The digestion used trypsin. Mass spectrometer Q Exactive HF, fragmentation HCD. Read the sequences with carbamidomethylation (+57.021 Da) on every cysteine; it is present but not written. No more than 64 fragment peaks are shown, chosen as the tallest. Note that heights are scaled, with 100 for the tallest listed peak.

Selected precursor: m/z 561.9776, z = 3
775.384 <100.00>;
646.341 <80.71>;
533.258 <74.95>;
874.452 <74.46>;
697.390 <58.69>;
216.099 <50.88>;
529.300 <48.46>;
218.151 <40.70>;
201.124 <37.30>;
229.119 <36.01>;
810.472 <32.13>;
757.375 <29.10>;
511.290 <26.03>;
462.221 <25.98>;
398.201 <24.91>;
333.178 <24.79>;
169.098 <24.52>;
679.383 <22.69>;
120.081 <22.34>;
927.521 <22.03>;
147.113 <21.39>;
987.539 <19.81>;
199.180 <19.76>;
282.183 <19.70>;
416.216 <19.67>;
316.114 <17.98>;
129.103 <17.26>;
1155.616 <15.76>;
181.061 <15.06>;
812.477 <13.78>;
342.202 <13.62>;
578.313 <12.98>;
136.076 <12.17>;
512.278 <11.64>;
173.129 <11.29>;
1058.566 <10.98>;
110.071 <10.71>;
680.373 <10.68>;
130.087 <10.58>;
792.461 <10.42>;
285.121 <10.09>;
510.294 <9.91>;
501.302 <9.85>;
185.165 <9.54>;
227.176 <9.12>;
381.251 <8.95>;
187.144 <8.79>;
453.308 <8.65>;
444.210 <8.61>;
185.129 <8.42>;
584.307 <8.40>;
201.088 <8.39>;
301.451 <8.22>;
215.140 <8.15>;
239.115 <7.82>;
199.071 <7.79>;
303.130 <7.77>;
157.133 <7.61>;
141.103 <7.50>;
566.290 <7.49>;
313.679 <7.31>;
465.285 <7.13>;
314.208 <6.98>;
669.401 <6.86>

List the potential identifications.
SQSLLPAIVELAEDAK
Assignment confidence: 0.99
Lower-ranked matches: -

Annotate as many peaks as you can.
y(1)-H2O: 129.103
y(1)-NH3: 130.087
int. PA-CO: 141.103
y(1): 147.113
int. AI-CO: 157.133
int. PA: 169.098
int. AI: 185.129
b(2)-NH3: 199.071
int. LL-CO: 199.180
int. AE: 201.088
y(2)-NH3: 201.124
b(2): 216.099
y(2): 218.151
int. LL: 227.176
int. VE: 229.119
int. LPA: 282.183
b(3)-H2O: 285.121
b(3): 303.130
int. SLL: 314.208
int. AED: 316.114
y(3): 333.178
int. IVE: 342.202
int. PAIV: 381.251
b(4)-H2O: 398.201
b(4): 416.216
y(4)-H2O: 444.210
y(4): 462.221
a(5): 501.302
int. PAIVE: 510.294
b(5)-H2O: 511.290
b(5)-NH3: 512.278
b(5): 529.300
y(5): 533.258
y(11)++: 578.313
y(6): 646.341
b(7)-H2O: 679.383
b(7): 697.390
y(7)-H2O: 757.375
y(7): 775.384
b(8)-H2O: 792.461
b(8): 810.472
y(8): 874.452
y(9): 987.539
y(10): 1058.566
y(11): 1155.616